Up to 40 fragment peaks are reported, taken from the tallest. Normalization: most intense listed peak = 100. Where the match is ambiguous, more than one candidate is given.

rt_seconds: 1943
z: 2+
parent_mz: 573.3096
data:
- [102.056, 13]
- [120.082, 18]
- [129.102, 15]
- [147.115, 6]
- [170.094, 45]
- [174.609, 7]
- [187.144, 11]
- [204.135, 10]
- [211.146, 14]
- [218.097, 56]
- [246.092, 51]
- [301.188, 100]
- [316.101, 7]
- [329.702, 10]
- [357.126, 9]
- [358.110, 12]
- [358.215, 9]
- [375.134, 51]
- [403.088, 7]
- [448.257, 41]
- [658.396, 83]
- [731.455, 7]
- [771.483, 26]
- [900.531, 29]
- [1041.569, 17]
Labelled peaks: 147.115: y1 +K, 204.135: y2 +G, 301.188: y3 +P, 448.257: y4 +F, 658.396: y6 +PI, 329.702: y6^2+, 771.483: y7 +L, 900.531: y8 +E, 246.092: b2 +NM, 375.134: b3 +E, 129.102: y1-H2O, 357.126: b3-H2O, 358.110: b3-NH3, 218.097: a2, 211.146: internal-LP, 358.215: internal-PIF, 102.056: imm E, 120.082: imm F
Best match: NMELPIFPGK
How sure: very high
Error: +8.4 ppm | Source protein: Tyr recombinase domain-containing protein (C3Y92_05915, A0A4V0YQM3) | Precursor neutral mass: 1144.605 Da

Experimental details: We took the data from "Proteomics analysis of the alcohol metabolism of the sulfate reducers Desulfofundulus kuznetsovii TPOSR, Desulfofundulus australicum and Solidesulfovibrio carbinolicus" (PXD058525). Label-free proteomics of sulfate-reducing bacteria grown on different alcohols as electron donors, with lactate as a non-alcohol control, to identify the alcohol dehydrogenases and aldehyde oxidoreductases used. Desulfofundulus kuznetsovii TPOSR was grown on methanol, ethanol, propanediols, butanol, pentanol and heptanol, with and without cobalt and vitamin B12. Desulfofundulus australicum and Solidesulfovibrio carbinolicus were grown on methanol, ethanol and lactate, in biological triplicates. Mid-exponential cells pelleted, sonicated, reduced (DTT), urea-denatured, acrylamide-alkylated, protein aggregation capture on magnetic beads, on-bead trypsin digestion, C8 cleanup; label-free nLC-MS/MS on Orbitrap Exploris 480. The proteins were cleaved with trypsin. Measured on Orbitrap Exploris 480 (HCD).